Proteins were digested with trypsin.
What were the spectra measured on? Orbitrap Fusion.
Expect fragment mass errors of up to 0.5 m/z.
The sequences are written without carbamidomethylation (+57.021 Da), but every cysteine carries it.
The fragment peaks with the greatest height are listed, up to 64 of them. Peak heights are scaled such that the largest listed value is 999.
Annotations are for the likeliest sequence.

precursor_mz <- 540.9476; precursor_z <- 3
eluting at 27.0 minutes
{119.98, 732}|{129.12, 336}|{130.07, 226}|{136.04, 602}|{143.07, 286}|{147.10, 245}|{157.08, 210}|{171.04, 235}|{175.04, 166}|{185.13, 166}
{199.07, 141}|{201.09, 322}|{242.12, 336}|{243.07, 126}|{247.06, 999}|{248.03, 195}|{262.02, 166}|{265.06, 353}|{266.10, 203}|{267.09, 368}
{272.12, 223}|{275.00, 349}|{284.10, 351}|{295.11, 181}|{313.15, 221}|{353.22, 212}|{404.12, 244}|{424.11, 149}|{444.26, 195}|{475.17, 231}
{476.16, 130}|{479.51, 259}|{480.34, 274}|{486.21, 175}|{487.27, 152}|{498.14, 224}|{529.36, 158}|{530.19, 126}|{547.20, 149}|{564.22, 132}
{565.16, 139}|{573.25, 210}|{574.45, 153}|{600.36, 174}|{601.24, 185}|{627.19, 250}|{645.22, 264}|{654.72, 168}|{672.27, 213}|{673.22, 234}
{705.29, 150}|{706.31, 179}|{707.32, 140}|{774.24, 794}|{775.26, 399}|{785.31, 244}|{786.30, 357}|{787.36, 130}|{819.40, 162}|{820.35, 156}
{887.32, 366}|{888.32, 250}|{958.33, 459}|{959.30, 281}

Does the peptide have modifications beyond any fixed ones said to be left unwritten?
None.

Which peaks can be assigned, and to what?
[(119.98, "Imm-F"), (136.04, "Imm-Y"), (147.10, "y1 or b2++"), (199.07, "y3++"), (247.06, "b4++"), (265.06, "a2"), (275.00, "b2-H2O"), (284.10, "y2"), (424.11, "b8++"), (444.26, "y7++"), (498.14, "y4"), (529.36, "y9++"), (565.16, "y10++"), (600.36, "y11++"), (627.19, "y5"), (774.24, "y6"), (775.26, "y6 M+1"), (887.32, "y7"), (888.32, "y7 M+1"), (958.33, "y8"), (959.30, "y8 M+1")]

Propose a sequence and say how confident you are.
EYEAAVAIFETIHK (prob. 0.99)